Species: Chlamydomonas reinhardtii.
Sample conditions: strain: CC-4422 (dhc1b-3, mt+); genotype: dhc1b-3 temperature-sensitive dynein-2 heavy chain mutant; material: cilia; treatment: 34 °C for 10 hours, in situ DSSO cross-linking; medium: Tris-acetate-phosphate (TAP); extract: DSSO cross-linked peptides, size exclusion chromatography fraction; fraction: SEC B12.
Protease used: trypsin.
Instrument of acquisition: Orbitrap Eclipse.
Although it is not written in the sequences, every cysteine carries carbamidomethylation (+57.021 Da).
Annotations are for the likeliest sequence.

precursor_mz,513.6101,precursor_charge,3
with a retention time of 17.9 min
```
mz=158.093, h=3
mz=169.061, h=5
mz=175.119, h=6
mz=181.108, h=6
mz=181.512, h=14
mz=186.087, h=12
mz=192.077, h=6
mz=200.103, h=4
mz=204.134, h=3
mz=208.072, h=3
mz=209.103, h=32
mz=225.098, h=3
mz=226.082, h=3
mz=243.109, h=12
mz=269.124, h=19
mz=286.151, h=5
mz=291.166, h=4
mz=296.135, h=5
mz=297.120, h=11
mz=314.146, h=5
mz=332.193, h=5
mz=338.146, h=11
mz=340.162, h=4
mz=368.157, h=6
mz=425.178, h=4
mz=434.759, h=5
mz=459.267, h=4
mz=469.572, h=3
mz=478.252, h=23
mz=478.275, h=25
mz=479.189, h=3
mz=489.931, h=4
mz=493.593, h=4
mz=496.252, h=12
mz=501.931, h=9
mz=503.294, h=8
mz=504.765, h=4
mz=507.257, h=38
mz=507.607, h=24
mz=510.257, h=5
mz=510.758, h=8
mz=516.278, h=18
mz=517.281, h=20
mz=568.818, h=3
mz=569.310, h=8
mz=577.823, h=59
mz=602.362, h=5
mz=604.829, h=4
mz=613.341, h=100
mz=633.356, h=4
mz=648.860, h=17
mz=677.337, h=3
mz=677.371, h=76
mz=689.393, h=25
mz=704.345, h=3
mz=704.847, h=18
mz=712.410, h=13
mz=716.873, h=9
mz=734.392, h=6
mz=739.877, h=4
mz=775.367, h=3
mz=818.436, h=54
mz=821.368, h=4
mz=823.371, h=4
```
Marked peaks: 175.119 is y1 +R, 459.267 is y5, 712.410 is y8 +PGV, 434.759 is y9^2 +R, 478.275 is y10^2 +S, 577.823 is y12^2 +QA, 613.341 is y13^2 +A, 648.860 is y14^2 +A, 677.371 is y15^2 +G, 734.392 is y16^2 +N, 489.931 is y16^3, 186.087 is b2 +AN, 243.109 is b3 +G, 314.146 is b4 +A, 568.818 is y12-H2O^2, 569.310 is y12-NH3^2, 604.829 is y13-NH3^2, 169.061 is b2-NH3, 225.098 is b3-H2O, 226.082 is b3-NH3, 296.135 is b4-H2O, 297.120 is b4-NH3, 368.157 is b5-NH3, 158.093 is a2, 286.151 is a4, 507.607 is p-H2O^3, 200.103 is int. AQ
Suggested sequence: ANGAAQASRPGVAAAAR
Confidence in the match: 0.99
Modifications: none
Calculated monoisotopic mass: 1537.8073 Da
Matched intensity: 52%
Neutral mass: 1537.808 Da